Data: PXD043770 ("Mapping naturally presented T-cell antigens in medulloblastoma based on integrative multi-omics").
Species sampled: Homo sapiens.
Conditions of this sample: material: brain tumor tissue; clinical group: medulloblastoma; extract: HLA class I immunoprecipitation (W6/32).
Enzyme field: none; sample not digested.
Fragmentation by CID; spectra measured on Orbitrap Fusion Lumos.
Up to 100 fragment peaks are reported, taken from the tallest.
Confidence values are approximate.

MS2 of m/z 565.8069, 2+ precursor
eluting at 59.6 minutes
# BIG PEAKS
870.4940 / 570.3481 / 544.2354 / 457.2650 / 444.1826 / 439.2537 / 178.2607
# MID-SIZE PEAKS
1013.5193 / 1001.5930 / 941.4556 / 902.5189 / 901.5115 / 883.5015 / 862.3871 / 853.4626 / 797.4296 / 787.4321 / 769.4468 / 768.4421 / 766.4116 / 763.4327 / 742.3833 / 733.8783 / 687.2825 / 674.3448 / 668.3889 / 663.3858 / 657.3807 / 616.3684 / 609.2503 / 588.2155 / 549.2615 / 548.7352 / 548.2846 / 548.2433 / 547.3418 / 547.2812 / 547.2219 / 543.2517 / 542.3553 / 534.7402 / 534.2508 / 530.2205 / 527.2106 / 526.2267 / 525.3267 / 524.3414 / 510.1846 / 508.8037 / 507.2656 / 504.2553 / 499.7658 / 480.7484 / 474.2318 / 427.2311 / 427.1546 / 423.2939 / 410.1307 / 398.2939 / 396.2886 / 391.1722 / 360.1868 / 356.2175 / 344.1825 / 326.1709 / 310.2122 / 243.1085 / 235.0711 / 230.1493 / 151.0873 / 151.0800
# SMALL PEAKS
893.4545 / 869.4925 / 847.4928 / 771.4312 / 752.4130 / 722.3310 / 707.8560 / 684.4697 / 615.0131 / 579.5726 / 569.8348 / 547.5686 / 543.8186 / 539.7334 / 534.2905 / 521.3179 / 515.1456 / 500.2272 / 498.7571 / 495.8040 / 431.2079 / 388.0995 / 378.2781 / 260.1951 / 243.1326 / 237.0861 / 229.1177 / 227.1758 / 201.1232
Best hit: ETILISNNQV (99%)
Mods: none
Intensity explained: 35%
Backbone bonds with an ion: 6 of 9
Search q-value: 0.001
From protein: Leucine-rich repeat-containing protein 40 (LRRC40, Q9H9A6)
Position in protein: 521-530
Organism: Homo sapiens
Measured neutral mass: 1129.599 Da
Residues whose order the peaks leave open: E1-I3, N8-Q9
Fragment matches:
229.1177  y2-NH3
326.1709  b3-H2O
344.1825  b3
360.1868  y3
439.2537  b4-H2O
444.1826  internal SNNQ
457.2650  b4
474.2318  y4
542.3553  a5
543.2517  y5-H2O
544.2354  y5-NH3
570.3481  b5
657.3807  b6
674.3448  y6
771.4312  b7
787.4321  y7
1013.5193  b9